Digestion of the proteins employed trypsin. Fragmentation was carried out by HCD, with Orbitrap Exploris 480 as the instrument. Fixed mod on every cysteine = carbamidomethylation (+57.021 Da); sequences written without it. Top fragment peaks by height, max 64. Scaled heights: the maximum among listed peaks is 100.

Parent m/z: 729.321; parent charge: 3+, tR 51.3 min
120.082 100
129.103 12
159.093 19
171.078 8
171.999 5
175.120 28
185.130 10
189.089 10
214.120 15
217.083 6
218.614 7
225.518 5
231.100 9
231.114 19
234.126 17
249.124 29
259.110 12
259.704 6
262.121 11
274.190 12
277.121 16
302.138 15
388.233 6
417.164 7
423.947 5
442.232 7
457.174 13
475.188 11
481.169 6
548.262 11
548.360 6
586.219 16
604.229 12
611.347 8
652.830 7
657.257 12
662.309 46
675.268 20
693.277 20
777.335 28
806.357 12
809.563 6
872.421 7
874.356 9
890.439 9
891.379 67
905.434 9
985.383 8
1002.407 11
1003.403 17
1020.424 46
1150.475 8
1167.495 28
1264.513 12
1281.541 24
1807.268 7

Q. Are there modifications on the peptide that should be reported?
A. No, none to report.

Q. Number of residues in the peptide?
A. 18 residues in total.

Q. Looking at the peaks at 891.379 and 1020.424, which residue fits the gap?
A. Observed difference: 129.045. Matching residue: glutamate (E). Residue mass: 129.043.

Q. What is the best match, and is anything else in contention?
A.
  EFDTEALVNFENDNCNVR, very high, 99%

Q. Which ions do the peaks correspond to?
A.
  120.082 immonium F
  175.120 y1
  185.130 int AL
  189.089 int DT-CO
  214.120 int VN
  217.083 int DT
  231.100 int TE
  234.126 int NF-CO
  249.124 a2
  259.110 b2-H2O
  262.121 int NF
  274.190 y2
  277.121 b2
  302.138 int TEA
  388.233 y3
  417.164 int DTEA
  475.188 b4-H2O
  548.262 y4
  604.229 b5-H2O
  662.309 y5
  675.268 b6-H2O
  693.277 b6
  777.335 y6
  806.357 b7
  874.356 y7-NH3
  891.379 y7
  905.434 b8
  1002.407 y8-H2O
  1003.403 y8-NH3
  1020.424 y8
  1150.475 y9-NH3
  1167.495 y9
  1264.513 y10-NH3
  1281.541 y10

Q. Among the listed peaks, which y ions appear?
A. y1, y2, y3, y4, y5, y6, y7, y8, y9 and y10.

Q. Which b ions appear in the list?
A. b2, b6, b7 and b8.